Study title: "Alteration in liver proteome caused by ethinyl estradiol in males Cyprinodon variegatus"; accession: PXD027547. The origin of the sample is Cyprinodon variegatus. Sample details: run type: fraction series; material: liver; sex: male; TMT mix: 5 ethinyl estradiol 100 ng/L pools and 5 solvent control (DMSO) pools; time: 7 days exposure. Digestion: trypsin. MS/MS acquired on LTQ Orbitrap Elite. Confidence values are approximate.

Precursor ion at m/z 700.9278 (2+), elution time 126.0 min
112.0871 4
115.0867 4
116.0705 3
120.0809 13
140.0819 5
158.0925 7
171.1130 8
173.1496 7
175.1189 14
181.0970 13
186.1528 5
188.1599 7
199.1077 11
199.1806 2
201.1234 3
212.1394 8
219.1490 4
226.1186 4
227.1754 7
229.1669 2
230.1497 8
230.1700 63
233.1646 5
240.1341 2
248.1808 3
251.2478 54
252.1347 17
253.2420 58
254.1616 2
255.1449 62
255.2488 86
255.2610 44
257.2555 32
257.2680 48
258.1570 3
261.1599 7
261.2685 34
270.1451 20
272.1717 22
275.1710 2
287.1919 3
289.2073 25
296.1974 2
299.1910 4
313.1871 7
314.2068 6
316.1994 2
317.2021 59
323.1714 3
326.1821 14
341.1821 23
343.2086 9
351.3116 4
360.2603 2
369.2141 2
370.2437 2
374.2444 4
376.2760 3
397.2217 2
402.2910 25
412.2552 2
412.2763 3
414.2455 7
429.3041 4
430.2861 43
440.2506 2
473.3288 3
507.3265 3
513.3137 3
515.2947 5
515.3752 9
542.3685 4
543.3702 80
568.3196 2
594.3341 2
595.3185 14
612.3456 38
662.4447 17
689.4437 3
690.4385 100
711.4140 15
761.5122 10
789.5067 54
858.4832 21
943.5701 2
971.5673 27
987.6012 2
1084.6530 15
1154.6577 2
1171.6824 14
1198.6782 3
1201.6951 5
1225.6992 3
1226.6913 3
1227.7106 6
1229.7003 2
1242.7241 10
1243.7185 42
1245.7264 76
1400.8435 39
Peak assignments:
y1	175.12
y2	272.17
y3	343.21
y4	414.25
y5	515.29
y6	612.35
y7	711.41
y8	858.48
y9	971.57
y10	1084.65
b1	317.20
b2	430.29
b3	543.37
b4	690.44
b5	789.51
b7	987.60
y1-17	158.09
y2-18	254.16
y2-17	255.14
y3-17	326.18
y4-17	397.22
y6-18	594.33
y6-17	595.32
b2-18	412.28
a1	289.21
a2	402.29
a3	515.38
a4	662.44
a5	761.51
precursor	1400.84
internal-PT-28	171.11
internal-PT-18	181.10
internal-PT	199.11
internal-IL-28	199.18
internal-IL	227.18
internal-LF-28	233.16
internal-AAP	240.13
internal-PTA-18	252.13
internal-LF	261.16
internal-PTA	270.15
internal-PTAA	341.18
internal-VPTA	369.21
internal-ILF	374.24
imm(R-17)	112.09
imm(F)	120.08
intact tag	230.17
Hits:
#1 (tmt)-SILFVPTAAPR, probability 99%
Theoretical neutral mass: 1399.8390 Da | Cleavages seen: 10 of 10 | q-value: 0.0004 | Neutral mass: 1399.841 Da | Residues the ladder does not order: none